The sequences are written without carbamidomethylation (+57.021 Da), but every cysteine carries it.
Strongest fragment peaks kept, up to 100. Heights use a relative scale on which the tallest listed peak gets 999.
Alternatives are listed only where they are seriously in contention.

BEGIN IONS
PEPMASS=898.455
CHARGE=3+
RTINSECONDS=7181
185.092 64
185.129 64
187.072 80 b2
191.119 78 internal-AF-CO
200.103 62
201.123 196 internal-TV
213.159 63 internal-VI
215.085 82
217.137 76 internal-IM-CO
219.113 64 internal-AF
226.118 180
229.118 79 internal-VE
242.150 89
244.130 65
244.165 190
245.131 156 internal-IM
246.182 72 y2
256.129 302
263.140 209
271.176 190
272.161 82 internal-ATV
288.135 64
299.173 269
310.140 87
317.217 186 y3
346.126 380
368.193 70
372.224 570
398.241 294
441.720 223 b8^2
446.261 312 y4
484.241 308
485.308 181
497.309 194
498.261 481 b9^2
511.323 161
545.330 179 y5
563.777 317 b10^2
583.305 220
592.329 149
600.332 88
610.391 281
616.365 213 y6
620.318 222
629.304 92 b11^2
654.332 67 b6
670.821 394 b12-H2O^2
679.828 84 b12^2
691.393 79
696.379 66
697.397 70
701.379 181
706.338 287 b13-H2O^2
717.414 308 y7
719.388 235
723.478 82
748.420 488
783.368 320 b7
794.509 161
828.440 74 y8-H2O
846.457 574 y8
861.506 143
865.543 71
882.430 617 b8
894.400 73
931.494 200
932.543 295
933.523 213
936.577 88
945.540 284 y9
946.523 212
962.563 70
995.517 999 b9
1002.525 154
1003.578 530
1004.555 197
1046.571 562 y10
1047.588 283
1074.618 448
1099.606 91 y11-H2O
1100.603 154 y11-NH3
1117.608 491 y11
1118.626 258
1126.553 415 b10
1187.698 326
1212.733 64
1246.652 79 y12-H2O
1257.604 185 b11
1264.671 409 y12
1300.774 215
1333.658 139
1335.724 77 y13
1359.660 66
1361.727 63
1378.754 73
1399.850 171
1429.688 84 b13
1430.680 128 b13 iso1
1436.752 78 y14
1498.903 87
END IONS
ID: ADRPDVEVIMMTAFATVETAVEAVK
Confidence in the match: very high
Modified residues: none; Calculated monoisotopic mass: 2692.3452 Da; Intensity explained: 47%; Cleavages seen: 19 of 24; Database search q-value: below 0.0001; Protein's organism: Myxococcus xanthus; Measured neutral mass: 2692.343 Da; Stretches of unproven order: A1-D2, R3-V6, V24-K25

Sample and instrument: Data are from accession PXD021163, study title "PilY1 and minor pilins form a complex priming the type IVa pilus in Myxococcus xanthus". Species of origin: Myxococcus xanthus DK 1622. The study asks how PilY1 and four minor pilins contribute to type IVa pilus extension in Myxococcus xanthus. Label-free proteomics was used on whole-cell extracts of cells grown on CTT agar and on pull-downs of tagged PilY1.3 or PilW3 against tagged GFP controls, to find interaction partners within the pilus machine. Conditions of this sample: strain: DK1622 derivative. The protease here was trypsin. Acquired on Q Exactive.